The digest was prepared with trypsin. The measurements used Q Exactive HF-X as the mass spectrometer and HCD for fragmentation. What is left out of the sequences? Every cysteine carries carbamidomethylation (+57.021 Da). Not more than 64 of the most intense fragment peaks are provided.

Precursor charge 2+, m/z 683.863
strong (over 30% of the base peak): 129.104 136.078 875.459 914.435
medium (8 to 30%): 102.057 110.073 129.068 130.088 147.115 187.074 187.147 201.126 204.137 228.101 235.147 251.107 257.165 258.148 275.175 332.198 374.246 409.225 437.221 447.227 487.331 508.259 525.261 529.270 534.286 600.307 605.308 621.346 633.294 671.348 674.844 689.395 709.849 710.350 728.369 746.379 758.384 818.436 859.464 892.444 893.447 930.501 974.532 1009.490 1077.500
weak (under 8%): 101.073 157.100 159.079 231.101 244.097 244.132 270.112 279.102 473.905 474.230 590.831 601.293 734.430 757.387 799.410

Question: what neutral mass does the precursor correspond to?
The calculation (m/z − 1.00728) × 2 returns 1365.711 Da.

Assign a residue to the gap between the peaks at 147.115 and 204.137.
Spacing 57.022 -> glycine (G), residue mass 57.021.

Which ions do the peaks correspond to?
147.115 is y1 +K | 204.137 is y2 +G | 275.175 is y3 +A | 332.198 is y4 +G | 447.227 is y5 +N[Deamidated] | 633.294 is y7 +GE | 746.379 is y8 +L | 859.464 is y9 +L | 930.501 is y10 +A | 534.286 is y11(2+) +H | 590.831 is y12(2+) +I | 187.074 is b2 +GE | 437.221 is b4 +IH | 508.259 is b5 +A | 621.346 is b6 +L | 734.430 is b7 +L | 129.104 is y1-H2O | 130.088 is y1-NH3 | 257.165 is y3-H2O | 258.148 is y3-NH3 | 728.369 is y8-H2O | 159.079 is a2 | 409.225 is a4 | 244.097 is int N[Deamidated]GA | 102.057 is immonium E | 110.073 is immonium H

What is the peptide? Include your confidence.
GEIHALLGEN[Deamidated]GAGK (prob. 0.99)

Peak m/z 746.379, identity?
m/z 746.379 is y8: the last 8 residues (LGENGAGK), charge 1+.

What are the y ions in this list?
y1, y2, y3, y4, y5, y7, y8, y9, y10, y11 and y12.